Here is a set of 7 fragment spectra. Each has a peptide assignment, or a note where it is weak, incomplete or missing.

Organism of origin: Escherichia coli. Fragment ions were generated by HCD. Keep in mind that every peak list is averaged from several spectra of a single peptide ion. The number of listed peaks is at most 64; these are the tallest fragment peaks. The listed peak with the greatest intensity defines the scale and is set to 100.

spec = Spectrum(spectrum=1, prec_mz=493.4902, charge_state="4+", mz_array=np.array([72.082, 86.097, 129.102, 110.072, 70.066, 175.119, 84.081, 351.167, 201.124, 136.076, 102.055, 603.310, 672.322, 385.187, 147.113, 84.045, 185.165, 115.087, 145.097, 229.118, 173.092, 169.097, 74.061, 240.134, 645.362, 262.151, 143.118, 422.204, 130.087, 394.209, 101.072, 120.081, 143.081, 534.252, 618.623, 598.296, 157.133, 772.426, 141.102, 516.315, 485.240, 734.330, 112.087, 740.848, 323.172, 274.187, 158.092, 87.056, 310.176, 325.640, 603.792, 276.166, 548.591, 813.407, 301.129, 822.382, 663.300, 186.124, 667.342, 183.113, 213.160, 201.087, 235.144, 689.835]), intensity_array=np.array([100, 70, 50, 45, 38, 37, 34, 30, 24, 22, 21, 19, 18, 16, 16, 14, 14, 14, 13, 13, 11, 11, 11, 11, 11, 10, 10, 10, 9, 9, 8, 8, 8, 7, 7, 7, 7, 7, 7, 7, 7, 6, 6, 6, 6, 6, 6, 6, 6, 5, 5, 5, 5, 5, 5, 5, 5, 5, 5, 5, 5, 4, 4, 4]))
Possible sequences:
1) VEVYHHC[Carbamidomethyl]EGSKEELVR	0.99
Identified fragments: 72.082 imm(V); 86.097 imm(L/I); 110.072 imm(H); 175.119 y1+; 84.081 imm(K-NH3); 201.124 a2+; 136.076 imm(Y); 102.055 imm(E); 672.322 y11++; 84.045 imm(E-H2O); 185.165 internal-LV-CO; 229.118 b2+; 645.362 y5+; 516.315 y4+; 112.087 imm(R-NH3); 740.848 y12++; 274.187 y2+; 158.092 y1-NH3+; 310.176 b3-H2O+; 603.792 y10++; 548.591 y13+++; 301.129 internal-YH; 822.382 y13++; 213.160 internal-LV

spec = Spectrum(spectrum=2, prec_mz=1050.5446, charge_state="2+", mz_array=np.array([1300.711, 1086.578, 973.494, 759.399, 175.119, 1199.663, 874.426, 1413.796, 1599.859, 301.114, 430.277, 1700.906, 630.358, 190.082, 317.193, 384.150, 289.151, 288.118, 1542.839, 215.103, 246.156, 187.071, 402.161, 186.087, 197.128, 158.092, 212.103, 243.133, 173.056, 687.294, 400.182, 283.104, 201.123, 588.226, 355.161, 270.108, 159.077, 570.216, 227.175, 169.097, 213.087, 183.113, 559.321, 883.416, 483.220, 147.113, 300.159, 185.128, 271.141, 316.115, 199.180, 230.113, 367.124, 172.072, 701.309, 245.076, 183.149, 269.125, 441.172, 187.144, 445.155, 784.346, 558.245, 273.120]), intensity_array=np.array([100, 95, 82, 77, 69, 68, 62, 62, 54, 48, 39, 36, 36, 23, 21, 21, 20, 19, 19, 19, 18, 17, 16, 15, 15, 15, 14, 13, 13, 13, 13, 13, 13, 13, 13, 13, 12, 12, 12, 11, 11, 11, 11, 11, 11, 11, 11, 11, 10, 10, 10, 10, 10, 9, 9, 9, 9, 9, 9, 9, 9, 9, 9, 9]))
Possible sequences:
1) VN[Deamidated]GQTGELTLLVDEAELAAR	0.99
Identified fragments: 1300.711 y12+; 1086.578 y10+; 973.494 y9+; 759.399 y7+; 175.119 y1+; 1199.663 y11+; 874.426 y8+; 1413.796 y13+; 1599.859 y15+; 301.114 internal-N[Deamidated]GQ; 430.277 y4+; 1700.906 y16+; 630.358 y6+; 317.193 y3+; 288.118 internal-TGE; 1542.839 y14+; 215.103 b2+; 246.156 y2+; 187.071 internal-GE; 402.161 internal-N[Deamidated]GQT; 186.087 internal-GQ; 158.092 y1-NH3+; 212.103 internal-QT-H2O; 243.133 internal-EL; 173.056 internal-N[Deamidated]G; 687.294 b7+; 400.182 b4+; 270.108 internal-TGE-H2O; 159.077 internal-TG; 227.175 internal-LL; 559.321 y5+; 883.416 b9-H2O+; 483.220 b5-H2O+; 300.159 internal-GEL; 185.128 internal-LA; 316.115 internal-DEA; 199.180 internal-LL-CO; 230.113 internal-QT; 245.076 internal-DE; 445.155 internal-DEAE

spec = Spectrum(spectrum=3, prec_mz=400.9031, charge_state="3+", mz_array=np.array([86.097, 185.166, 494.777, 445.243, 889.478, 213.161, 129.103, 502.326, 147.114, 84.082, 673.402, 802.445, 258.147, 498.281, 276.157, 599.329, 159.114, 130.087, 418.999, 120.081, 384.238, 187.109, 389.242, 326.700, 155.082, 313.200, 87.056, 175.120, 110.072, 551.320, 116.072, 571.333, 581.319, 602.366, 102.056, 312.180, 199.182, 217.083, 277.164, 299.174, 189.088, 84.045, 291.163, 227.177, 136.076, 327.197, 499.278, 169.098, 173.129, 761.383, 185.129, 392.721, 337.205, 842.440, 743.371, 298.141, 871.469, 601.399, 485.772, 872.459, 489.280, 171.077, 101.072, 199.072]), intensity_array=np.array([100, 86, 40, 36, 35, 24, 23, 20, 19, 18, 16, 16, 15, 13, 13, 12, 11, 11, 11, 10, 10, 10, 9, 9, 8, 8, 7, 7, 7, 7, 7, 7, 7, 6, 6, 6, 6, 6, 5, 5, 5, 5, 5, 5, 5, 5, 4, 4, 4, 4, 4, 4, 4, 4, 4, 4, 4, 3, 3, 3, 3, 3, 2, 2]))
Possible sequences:
1) VIVSEALRGEK	0.99
Identified fragments: 86.097 imm(L/I); 185.166 a2+; 494.777 y9++; 445.243 y8++; 889.478 y8+; 213.161 b2+; 129.103 y1-H2O+; 147.114 y1+; 84.082 imm(K-NH3); 673.402 y6+; 802.445 y7+; 258.147 y2-H2O+; 276.157 y2+; 159.114 internal-VS-CO; 130.087 y1-NH3+; 187.109 internal-VS; 551.320 y10++; 602.366 y5+; 102.056 imm(E); 217.083 internal-SE; 277.164 y2+ isotope; 189.088 internal-SE-CO; 84.045 imm(E-H2O); 169.098 internal-VS-H2O; 185.129 internal-AL; 392.721 y7-H2O++; 337.205 y6++; 871.469 y8-H2O+; 485.772 y9-H2O++; 872.459 y8-NH3+; 489.280 y4+; 199.072 internal-SE-H2O

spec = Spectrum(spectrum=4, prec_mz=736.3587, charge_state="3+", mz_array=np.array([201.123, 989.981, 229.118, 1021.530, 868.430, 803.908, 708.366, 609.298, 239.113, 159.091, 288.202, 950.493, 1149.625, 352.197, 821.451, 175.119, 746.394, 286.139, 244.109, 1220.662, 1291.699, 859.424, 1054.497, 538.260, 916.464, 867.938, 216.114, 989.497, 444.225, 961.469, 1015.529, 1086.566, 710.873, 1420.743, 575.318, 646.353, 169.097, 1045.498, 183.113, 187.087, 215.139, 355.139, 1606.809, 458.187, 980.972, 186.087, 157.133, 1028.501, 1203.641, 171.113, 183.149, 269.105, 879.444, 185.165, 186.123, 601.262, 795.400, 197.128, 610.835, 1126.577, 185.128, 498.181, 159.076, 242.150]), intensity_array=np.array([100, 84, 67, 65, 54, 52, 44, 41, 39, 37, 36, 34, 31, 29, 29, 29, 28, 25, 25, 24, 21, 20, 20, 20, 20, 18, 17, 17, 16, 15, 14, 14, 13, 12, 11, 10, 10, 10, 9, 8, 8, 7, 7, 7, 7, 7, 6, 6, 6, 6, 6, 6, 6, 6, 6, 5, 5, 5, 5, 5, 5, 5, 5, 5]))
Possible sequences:
1) VEGWEN[Deamidated]AEAAKAEIVASFER	0.99
Identified fragments: 201.123 a2+; 989.981 y18++; 229.118 b2+; 1021.530 y9+; 868.430 y16++; 803.908 y15++; 708.366 y6+; 609.298 y5+; 159.091 imm(W); 950.493 y8+; 1149.625 y10+; 821.451 y7+; 175.119 y1+; 746.394 y14++; 286.139 b3+; 244.109 internal-GW; 1220.662 y11+; 1291.699 y12+; 859.424 y16-H2O++; 1054.497 y19++; 538.260 y4+; 216.114 internal-GW-CO; 961.469 y17++; 710.873 y13++; 1420.743 y13+; 575.318 y10++; 646.353 y12++; 1045.498 y19-H2O++; 1606.809 y15+; 980.972 y18-H2O++; 1203.641 y11-NH3+; 171.113 internal-VA; 601.262 b5+; 795.400 y15-NH3++; 610.835 y11++; 159.076 internal-AS

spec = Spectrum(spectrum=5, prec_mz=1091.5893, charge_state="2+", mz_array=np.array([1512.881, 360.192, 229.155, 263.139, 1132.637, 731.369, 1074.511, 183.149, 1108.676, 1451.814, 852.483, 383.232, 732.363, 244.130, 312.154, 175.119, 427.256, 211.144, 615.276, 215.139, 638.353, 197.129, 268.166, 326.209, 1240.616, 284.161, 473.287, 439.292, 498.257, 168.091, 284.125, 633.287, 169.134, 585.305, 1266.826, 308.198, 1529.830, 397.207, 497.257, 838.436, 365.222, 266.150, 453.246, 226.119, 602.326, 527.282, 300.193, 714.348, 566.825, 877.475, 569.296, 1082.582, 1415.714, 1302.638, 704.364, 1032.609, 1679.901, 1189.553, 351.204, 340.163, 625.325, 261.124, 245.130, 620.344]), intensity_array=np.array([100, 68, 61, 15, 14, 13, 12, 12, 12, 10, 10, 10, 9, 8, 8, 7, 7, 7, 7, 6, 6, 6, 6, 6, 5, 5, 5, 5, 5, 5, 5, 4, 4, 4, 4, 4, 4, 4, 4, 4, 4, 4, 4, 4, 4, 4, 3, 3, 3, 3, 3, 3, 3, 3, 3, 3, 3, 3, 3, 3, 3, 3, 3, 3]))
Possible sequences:
1) VGREILVIIDEVDEEGAIGR	0.90
Identified fragments: 731.369 y7+; 1074.511 y10+; 1108.676 b10+; 1451.814 b13+; 732.363 y7+ isotope; 175.119 y1+; 473.287 y5+; 585.305 y6-NH3+; 602.326 y6+; 714.348 y7-NH3+; 1082.582 prec-H2O++; 1415.714 y13+; 1302.638 y12+; 1189.553 y11+

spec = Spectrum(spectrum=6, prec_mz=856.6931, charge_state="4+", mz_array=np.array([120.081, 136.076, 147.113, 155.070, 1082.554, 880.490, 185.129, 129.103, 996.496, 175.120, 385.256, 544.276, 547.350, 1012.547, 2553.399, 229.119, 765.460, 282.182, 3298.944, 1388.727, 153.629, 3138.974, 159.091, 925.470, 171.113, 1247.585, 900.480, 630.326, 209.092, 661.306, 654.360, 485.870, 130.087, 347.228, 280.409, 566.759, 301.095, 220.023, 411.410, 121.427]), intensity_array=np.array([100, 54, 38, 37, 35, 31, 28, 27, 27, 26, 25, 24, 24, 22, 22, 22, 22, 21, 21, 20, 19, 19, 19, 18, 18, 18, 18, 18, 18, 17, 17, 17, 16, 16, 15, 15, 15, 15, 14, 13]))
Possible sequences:
1) VDDNTVQFVLTRPEAPFLADLAMDFASILSK	0.60
Identified fragments: 120.081 imm(F); 147.113 y1+; 1082.554 y10+; 880.490 y8+; 129.103 y1-H2O+; 544.276 internal-PFLAD; 547.350 y5+; 765.460 y7+; 1388.727 b12+; 130.087 y1-NH3+; 347.228 y3+

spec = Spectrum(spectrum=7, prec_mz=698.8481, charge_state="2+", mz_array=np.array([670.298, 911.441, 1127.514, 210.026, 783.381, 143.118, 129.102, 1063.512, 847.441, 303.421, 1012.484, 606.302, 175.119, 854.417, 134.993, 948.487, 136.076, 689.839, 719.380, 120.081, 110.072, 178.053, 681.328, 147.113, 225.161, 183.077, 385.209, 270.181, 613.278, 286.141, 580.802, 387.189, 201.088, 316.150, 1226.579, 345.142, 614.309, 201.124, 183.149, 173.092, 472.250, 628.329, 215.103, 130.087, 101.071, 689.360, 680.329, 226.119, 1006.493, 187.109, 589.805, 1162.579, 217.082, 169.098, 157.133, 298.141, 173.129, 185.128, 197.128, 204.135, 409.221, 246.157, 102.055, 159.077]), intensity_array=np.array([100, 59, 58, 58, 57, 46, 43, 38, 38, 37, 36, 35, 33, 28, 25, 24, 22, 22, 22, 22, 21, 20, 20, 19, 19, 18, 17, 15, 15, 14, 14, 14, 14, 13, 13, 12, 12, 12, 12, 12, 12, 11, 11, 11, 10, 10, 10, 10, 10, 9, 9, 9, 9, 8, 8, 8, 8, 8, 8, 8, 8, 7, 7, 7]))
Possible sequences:
1) VAVDTGALGGM[Oxidation]YAR	0.99
Identified fragments: 670.298 y6+; 911.441 y9+; 1127.514 y11+; 783.381 y7+; 143.118 a2+; 1063.512 y11-CH4SO+; 847.441 y9-CH4SO+; 1012.484 y10+; 606.302 y6-CH4SO+; 175.119 y1+; 854.417 y8+; 948.487 y10-CH4SO+; 136.076 imm(Y); 689.839 prec-H2O++; 719.380 y7-CH4SO+; 385.209 b4+; 270.181 b3+; 613.278 y5+; 286.141 internal-AVD; 387.189 internal-AVDT; 316.150 internal-VDT; 1226.579 y12+; 345.142 internal-DTGA; 614.309 b7+; 215.103 internal-VD; 187.109 internal-VD-CO; 1162.579 y12-CH4SO+; 217.082 internal-DT; 157.133 internal-AL-CO; 298.141 internal-VDT-H2O; 185.128 internal-AL; 409.221 y3+; 246.157 y2+; 159.077 internal-TG